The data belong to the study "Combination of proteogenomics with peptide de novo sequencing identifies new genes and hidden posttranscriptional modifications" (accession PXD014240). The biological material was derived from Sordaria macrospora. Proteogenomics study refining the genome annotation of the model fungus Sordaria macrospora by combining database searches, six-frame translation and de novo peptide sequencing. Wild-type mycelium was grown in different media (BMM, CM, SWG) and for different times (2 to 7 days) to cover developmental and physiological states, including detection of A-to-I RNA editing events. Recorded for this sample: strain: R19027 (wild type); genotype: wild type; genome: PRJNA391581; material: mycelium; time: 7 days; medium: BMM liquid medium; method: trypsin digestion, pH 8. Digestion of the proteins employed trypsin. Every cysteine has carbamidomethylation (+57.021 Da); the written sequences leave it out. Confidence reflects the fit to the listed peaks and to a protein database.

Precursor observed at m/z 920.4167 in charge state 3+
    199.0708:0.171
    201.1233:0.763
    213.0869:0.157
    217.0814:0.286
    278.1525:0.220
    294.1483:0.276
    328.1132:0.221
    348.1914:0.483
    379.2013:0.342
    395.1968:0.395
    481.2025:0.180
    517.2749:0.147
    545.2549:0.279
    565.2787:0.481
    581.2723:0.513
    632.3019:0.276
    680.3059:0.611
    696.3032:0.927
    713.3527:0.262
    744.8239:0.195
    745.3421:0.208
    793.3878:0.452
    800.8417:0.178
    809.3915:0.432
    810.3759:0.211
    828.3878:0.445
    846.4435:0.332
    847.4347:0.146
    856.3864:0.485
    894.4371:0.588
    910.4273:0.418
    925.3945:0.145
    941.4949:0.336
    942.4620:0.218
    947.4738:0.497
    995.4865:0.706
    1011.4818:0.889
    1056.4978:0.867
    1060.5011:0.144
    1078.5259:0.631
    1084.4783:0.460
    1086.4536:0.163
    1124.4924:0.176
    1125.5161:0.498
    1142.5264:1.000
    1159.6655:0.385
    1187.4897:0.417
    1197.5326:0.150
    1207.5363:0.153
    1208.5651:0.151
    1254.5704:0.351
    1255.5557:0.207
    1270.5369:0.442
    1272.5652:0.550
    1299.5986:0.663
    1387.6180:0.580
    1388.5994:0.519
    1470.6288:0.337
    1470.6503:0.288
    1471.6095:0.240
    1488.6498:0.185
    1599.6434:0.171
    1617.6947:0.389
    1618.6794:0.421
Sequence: TVFVEHDLDSEDTEMTTIDWTM[Oxidation]K
ID confidence: weak, 60%
Other candidates: TVFVEHDLDSEDTEMTTIDW[Oxidation]TMK (very weak, 15%); TVFVEHDLDSEDTEM[Oxidation]TTIDWTMK (very weak, 15%)
The peaks do not settle the modification site.
Protein: Elongation factor 3 (SMACR_03040, A0A8S8ZNZ7)
Residues: 499-521
Precursor neutral mass: 2758.228 Da
Peak identities (best match): 199.0708 = internal SE-H2O | 201.1233 = b2 | 217.0814 = internal SE | 294.1483 = y2 | 348.1914 = b3 | 395.1968 = y3 | 481.2025 = internal VEHD | 517.2749 = y4-CH4SO | 581.2723 = y4 | 632.3019 = y5-CH4SO | 696.3032 = y5 | 713.3527 = b6 | 744.8239 = b13++ | 809.3915 = y6 | 810.3759 = b7-H2O | 828.3878 = b7 | 910.4273 = y7 | 925.3945 = b16++ | 1011.4818 = y8 | 1056.4978 = b9 | 1078.5259 = y9-CH4SO | 1125.5161 = b10-H2O | 1142.5264 = y9 | 1254.5704 = b11-H2O | 1272.5652 = b11 | 1387.6180 = b12 | 1470.6288 = b13-H2O | 1488.6498 = b13 | 1599.6434 = y13-NH3 | 1617.6947 = b14